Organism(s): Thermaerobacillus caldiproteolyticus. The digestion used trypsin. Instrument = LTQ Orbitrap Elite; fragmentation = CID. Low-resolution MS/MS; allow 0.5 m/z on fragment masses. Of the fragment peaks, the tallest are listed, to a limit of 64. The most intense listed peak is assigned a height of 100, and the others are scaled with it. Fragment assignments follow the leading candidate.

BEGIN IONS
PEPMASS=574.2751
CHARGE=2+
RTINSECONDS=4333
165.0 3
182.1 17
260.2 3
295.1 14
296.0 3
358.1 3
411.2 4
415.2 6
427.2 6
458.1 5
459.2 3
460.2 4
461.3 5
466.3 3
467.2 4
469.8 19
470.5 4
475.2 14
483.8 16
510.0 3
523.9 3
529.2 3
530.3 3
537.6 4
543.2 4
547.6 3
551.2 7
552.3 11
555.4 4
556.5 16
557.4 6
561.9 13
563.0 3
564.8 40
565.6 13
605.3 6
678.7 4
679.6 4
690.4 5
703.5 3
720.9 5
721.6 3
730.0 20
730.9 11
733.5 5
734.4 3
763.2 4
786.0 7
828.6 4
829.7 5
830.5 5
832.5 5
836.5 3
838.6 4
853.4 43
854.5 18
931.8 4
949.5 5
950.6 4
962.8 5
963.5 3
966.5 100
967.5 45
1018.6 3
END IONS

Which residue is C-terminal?
Tyrosine (Y)

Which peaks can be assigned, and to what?
182.1 is y1 | 295.1 is y2 | 415.2 is b4 | 483.8 is b8++ | 543.2 is b5 | 564.8 is precursor-H2O++ | 605.3 is y4 | 690.4 is b6 | 733.5 is y5 | 853.4 is b7 | 854.5 is b7 iso1 | 949.5 is b8-NH3 | 950.6 is b8-NH3 iso1 | 966.5 is b8 | 967.5 is b8 iso1

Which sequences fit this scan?
* ANNDKFYIY	0.99